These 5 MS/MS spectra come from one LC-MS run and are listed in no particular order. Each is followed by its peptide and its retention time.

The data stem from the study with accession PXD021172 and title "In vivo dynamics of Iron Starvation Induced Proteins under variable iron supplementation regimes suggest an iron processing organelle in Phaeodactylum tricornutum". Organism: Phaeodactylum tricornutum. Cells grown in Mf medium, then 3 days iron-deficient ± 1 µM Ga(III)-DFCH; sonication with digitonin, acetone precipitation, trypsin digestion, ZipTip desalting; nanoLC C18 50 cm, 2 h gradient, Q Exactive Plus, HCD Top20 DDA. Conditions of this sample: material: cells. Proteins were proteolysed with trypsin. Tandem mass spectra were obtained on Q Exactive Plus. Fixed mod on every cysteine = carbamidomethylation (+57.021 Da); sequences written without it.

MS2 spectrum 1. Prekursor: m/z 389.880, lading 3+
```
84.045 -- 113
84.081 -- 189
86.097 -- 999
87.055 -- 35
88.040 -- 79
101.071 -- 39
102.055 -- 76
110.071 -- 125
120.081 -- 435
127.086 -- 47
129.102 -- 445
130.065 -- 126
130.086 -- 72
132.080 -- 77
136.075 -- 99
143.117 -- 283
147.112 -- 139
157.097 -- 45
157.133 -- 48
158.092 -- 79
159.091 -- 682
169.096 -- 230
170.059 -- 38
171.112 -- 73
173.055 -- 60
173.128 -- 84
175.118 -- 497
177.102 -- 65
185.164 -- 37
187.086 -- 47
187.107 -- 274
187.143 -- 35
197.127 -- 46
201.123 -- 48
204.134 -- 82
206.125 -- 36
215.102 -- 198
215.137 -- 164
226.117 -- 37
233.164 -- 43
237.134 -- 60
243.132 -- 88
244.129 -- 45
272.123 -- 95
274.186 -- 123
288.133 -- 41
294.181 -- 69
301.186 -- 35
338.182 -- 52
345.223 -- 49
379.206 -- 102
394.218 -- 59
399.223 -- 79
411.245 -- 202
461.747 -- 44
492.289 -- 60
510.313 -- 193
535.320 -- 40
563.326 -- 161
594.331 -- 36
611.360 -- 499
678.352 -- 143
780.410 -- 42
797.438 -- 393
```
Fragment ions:
* 175.118 = y1 +R
* 274.186 = y2 +V
* 411.245 = y3 +H
* 206.125 = y3^2
* 510.313 = y4 +V
* 611.360 = y5 +T
* 797.438 = y6 +W
* 399.223 = y6^2
* 215.102 = b2 +VD
* 272.123 = b3 +G
* 158.092 = y1-17
* 394.218 = y3-17
* 594.331 = y5-17
* 780.410 = y6-17
* 187.107 = a2
* 244.129 = a3
* 129.102 = internal GV-28
* 157.097 = internal GV
* 173.055 = internal DG
* 173.128 = internal TV-28
* 201.123 = internal TV
* 237.134 = internal VH
* 288.133 = internal WT
* 338.182 = internal TVH
* 88.040 = imm(D)
* 110.071 = imm(H)
* 159.091 = imm(W)
Likeliest peptide: VDGVWTVHVR 0.99
Eluted at 35.4 min

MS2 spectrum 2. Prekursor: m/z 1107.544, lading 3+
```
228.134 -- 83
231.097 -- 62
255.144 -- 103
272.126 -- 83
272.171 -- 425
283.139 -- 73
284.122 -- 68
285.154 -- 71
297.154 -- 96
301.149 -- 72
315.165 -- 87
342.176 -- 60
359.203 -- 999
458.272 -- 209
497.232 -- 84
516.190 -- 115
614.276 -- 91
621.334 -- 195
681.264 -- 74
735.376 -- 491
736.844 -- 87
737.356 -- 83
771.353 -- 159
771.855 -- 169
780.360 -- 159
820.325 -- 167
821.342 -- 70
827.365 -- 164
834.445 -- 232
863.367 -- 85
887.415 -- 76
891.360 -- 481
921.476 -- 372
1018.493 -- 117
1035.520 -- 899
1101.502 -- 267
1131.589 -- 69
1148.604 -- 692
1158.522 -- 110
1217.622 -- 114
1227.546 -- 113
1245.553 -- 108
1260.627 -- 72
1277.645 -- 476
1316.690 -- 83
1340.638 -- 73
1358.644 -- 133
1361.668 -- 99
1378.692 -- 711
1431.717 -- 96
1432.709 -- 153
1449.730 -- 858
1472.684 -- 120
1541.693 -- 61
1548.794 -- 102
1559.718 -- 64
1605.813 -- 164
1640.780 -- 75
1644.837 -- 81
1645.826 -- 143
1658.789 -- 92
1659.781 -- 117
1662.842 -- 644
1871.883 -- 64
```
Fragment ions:
* 272.171 = y2 +PR
* 359.203 = y3 +S
* 458.272 = y4 +V
* 621.334 = y5 +Y
* 735.376 = y6 +N
* 834.445 = y7 +V
* 921.476 = y8 +S
* 1035.520 = y9 +N
* 1148.604 = y10 +I
* 1277.645 = y11 +E
* 1378.692 = y12 +T
* 1449.730 = y13 +A
* 1548.794 = y14 +V
* 1605.813 = y15 +G
* 1662.842 = y16 +G
* 272.126 = b3 +AAE
* 820.325 = b7
* 891.360 = b8 +A
* 1101.502 = b10 +PL
* 1158.522 = b11 +G
* 1245.553 = b12 +S
* 1358.644 = b13 +L
* 1472.684 = b14 +N
* 736.844 = b14^2
* 1559.718 = b15 +S
* 780.360 = b15^2
* 1658.789 = b16 +V
* 1871.883 = b19 +GGV
* 255.144 = y2-17
* 342.176 = y3-17
* 1018.493 = y9-17
* 1260.627 = y11-17
* 1361.668 = y12-17
* 1431.717 = y13-18
* 1432.709 = y13-17
* 1644.837 = y16-18
* 1645.826 = y16-17
* 827.365 = b8-64
* 1227.546 = b12-18
* 614.276 = b12-18^2
* 1340.638 = b13-18
* 1541.693 = b15-18
* 771.353 = b15-18^2
* 1640.780 = b16-18
* 863.367 = a8
* 228.134 = internal LN
* 231.097 = internal TE
* 283.139 = internal NSV-18
* 285.154 = internal GGVA
* 297.154 = internal SLN-18
* 301.149 = internal NSV
* 315.165 = internal SLN
* 771.855 = b15-18^2 iso1
* 1659.781 = b16 iso1
Likeliest peptide: AAEYM(ox)THAPLGSLNSVGGVATEINSVNYVSPR 0.99
Eluted at 58.7 min

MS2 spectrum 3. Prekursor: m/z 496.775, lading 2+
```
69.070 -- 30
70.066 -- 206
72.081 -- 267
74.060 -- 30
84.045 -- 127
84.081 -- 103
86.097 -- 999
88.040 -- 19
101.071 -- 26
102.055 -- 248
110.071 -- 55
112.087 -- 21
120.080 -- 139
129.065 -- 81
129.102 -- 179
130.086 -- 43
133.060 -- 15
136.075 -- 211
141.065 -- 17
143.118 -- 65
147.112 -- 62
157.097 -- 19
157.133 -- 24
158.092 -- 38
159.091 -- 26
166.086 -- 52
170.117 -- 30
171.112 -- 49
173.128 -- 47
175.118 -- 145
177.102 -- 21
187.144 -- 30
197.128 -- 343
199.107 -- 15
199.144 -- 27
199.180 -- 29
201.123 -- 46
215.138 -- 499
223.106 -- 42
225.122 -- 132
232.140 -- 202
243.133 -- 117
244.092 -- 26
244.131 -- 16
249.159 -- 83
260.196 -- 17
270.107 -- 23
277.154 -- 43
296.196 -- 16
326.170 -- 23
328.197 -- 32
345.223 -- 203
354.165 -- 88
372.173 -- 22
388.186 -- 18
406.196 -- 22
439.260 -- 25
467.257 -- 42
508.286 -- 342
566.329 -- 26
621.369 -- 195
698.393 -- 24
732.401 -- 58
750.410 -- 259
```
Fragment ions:
* 175.118 = y1 +R
* 232.140 = y2 +G
* 345.223 = y3 +I
* 508.286 = y4 +Y
* 621.369 = y5 +L
* 750.410 = y6 +E
* 243.133 = b2 +EI
* 372.173 = b3 +E
* 158.092 = y1-17
* 328.197 = y3-17
* 732.401 = y6-18
* 225.122 = b2-18
* 354.165 = b3-18
* 102.055 = a1
* 215.138 = a2
* 143.118 = internal IG-28
* 171.112 = internal IG
* 249.159 = internal LY-28
* 277.154 = internal LY
* 388.186 = internal ELY-18
* 406.196 = internal ELY
* 84.045 = imm(E-18)
* 86.097 = imm(L/I)
* 112.087 = imm(R-17)
* 136.075 = imm(Y)
Likeliest peptide: EIELYIGR 0.99
Eluted at 47.3 min

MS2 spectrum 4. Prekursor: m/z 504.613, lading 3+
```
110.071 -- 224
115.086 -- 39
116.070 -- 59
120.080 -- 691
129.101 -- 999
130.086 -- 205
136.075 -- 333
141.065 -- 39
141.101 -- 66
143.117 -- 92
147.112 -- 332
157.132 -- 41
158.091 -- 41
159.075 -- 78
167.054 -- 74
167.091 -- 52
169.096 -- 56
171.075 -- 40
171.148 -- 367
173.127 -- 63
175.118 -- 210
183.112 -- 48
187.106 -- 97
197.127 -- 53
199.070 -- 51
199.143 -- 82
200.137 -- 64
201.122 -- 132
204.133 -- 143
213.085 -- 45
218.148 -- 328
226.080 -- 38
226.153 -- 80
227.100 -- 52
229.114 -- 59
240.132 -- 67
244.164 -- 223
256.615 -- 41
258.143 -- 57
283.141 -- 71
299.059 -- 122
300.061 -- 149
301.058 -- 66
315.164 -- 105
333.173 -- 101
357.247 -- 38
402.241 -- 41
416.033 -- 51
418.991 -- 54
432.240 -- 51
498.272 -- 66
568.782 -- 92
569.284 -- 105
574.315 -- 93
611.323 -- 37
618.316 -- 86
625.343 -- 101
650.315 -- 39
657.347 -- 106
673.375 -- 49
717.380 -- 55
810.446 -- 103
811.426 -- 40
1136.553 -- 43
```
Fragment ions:
* 147.112 = y1 +K
* 218.148 = y2 +A
* 333.173 = y3 +D
* 167.091 = y3^2
* 432.240 = y4 +V
* 574.315 = y6 +AA
* 673.375 = y7 +V
* 810.446 = y8 +H
* 657.347 = y12^2
* 199.143 = b2 +VV
* 129.101 = y1-18
* 130.086 = y1-17
* 200.137 = y2-18
* 201.122 = y2-17
* 315.164 = y3-18
* 625.343 = y12-64^2
* 171.148 = a2
* 110.071 = imm(H)
Likeliest peptide: VVDLM(ox)KHVAAVDAK 0.99
Eluted at 20.8 min

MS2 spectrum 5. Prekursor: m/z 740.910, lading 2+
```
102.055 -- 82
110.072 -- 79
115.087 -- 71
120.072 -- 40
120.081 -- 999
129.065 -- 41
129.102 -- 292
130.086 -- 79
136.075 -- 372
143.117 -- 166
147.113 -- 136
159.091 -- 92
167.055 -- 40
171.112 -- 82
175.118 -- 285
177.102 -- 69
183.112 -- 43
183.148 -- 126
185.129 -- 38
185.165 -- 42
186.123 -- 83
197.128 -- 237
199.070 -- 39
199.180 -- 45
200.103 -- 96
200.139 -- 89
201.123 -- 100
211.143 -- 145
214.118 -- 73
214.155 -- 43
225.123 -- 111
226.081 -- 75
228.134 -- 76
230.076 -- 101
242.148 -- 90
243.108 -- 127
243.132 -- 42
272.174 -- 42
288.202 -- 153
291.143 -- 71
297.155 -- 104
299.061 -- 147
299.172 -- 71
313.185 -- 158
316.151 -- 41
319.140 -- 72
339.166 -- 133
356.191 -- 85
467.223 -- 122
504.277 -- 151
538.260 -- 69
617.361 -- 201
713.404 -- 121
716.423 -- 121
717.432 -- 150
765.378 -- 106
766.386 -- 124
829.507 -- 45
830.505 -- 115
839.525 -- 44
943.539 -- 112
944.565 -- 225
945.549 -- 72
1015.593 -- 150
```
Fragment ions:
* 175.118 = y1 +R
* 288.202 = y2 +I
* 504.277 = y4 +SE
* 617.361 = y5 +I
* 716.423 = y6 +V
* 829.507 = y7 +L
* 225.123 = b2 +(pyro)-QL
* 339.166 = b3 +N
* 467.223 = b4 +Q
* 538.260 = b5 +A
* 765.378 = b7 +NL
* 197.128 = a2
* 299.172 = internal ANL
* 356.191 = internal LNQ
* 102.055 = imm(E)
Likeliest peptide: (pyro)-QLNQANLVISEIR 0.99
Eluted at 72.7 min